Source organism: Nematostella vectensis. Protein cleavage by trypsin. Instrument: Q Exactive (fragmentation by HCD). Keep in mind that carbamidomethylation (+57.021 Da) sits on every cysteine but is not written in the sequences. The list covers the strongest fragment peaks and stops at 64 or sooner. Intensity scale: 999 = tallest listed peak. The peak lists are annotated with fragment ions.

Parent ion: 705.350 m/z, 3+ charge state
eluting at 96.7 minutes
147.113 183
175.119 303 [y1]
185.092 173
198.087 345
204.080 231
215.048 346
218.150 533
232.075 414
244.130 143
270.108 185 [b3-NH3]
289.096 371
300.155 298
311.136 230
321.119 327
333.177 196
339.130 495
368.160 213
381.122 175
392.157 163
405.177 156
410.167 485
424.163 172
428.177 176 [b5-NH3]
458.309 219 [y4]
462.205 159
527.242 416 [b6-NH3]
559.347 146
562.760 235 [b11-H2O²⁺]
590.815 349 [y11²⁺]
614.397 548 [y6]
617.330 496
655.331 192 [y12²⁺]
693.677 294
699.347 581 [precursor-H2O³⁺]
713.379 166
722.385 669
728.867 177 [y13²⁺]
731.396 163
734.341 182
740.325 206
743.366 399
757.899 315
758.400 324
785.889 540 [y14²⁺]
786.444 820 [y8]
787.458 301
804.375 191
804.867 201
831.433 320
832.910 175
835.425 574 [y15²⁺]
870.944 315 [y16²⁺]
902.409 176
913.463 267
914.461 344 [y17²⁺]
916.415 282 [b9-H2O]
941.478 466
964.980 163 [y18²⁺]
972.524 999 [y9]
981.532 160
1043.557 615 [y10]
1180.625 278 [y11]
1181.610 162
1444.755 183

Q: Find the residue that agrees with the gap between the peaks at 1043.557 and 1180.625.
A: A difference of 137.068 is observed; it matches histidine (H), residue mass 137.059.

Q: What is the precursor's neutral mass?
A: 2113.028 Da; that is (m/z − 1.00728) times 3.

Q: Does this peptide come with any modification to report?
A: No modification to report.

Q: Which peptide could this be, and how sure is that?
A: QGTSAVNFEHAWGDGVAVLR 99%

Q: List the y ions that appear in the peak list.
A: y1, y4, y6, y8, y9, y10, y11, y12, y13, y14, y15, y16, y17 and y18.

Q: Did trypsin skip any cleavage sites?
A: There are none.

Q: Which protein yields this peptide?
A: Choline/carnitine acyltransferase domain-containing protein (NEMVEDRAFT_v1g167183, A7S6T0), residues 376 to 395 (shared; other genes: 1).